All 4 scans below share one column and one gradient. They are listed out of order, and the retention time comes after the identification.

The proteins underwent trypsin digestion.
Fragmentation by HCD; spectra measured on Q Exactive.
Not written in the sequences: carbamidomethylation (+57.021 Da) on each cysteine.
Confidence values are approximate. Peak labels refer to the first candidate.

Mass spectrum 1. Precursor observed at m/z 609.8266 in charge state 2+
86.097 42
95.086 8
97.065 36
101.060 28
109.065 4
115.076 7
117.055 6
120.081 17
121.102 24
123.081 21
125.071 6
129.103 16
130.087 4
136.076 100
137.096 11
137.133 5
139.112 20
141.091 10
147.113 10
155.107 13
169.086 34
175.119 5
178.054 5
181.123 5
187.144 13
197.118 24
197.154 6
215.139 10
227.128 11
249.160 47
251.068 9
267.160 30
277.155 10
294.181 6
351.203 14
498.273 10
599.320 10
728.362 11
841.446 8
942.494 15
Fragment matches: 86.097 is immonium L/I; 120.081 is immonium F; 129.103 is y1-H2O+; 130.087 is y1-NH3+; 136.076 is immonium Y; 147.113 is y1+; 187.144 is int LT-CO; 215.139 is int LT; 249.160 is a2+; 277.155 is b2+; 294.181 is y2+; 351.203 is y3+; 498.273 is y4+; 599.320 is y5+; 728.362 is y6+; 841.446 is y7+; 942.494 is y8+
Likeliest peptide: YLTLETFGFK, 0.99
Recorded at 112.5 min

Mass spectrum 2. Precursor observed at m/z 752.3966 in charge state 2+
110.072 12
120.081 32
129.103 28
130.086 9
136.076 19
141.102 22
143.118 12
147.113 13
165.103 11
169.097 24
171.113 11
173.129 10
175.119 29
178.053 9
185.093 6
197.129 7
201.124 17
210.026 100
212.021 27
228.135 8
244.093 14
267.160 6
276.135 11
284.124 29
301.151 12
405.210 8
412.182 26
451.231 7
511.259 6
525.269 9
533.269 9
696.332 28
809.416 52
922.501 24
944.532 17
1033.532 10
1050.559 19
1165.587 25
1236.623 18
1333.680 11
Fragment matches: 136.076 is immonium Y; 143.118 is a2+; 171.113 is b2+; 175.119 is y1+; 284.124 is int PAD; 405.210 is y3+; 412.182 is int PADQ; 525.269 is int PADQI; 533.269 is y4+; 696.332 is y5+; 809.416 is y6+; 922.501 is y7+; 1033.532 is y8-NH3+; 1050.559 is y8+; 1165.587 is y9+; 1236.623 is y10+; 1333.680 is y11+
Likeliest peptide: VAPADQILYQTER, 0.99
Recorded at 70.9 min

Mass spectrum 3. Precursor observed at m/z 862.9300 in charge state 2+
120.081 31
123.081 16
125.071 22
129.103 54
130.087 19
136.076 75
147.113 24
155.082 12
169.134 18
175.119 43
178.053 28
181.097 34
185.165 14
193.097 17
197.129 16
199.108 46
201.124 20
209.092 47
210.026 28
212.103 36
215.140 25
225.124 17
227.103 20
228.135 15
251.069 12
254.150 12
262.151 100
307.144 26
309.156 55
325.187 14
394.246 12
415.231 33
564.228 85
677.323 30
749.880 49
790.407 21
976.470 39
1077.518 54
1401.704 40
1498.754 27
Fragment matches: 175.119 is y1+; 197.129 is int LT-H2O; 199.108 is a2+; 201.124 is int IS; 209.092 is b2-H2O+; 212.103 is int PN; 215.140 is int LT; 227.103 is b2+; 228.135 is int NL; 262.151 is y2+; 309.156 is int PPN; 325.187 is int PNL; 677.323 is y6+; 749.880 is y14++; 790.407 is y7+; 976.470 is y9+; 1077.518 is y10+; 1401.704 is y13+; 1498.754 is y14+
Likeliest peptide: EPPPNLTDAISNVDSR, 0.99
Recorded at 74.7 min

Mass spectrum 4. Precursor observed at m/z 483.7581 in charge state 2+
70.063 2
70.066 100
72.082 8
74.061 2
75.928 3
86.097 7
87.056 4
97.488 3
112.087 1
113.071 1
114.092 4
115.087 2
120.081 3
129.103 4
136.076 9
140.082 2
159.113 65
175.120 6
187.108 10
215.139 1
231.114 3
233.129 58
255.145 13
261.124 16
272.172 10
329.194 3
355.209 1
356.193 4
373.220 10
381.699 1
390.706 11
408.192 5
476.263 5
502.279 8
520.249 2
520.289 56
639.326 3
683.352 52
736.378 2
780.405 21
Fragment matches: 70.066 is immonium P; 72.082 is immonium V; 74.061 is immonium T; 112.087 is immonium R-NH3; 120.081 is immonium F; 136.076 is immonium Y; 159.113 is a2+; 175.120 is y1+; 187.108 is b2+; 233.129 is int PY-CO; 255.145 is y2-NH3+; 261.124 is int PY; 272.172 is y2+; 355.209 is y3-H2O+; 356.193 is y3-NH3+; 373.220 is y3+; 381.699 is y6-H2O++; 390.706 is y6++; 408.192 is int PYF; 502.279 is y4-H2O+; 520.289 is y4+; 683.352 is y5+; 780.405 is y6+
Likeliest peptide: SVPYFTPR, 0.99
Recorded at 64.6 min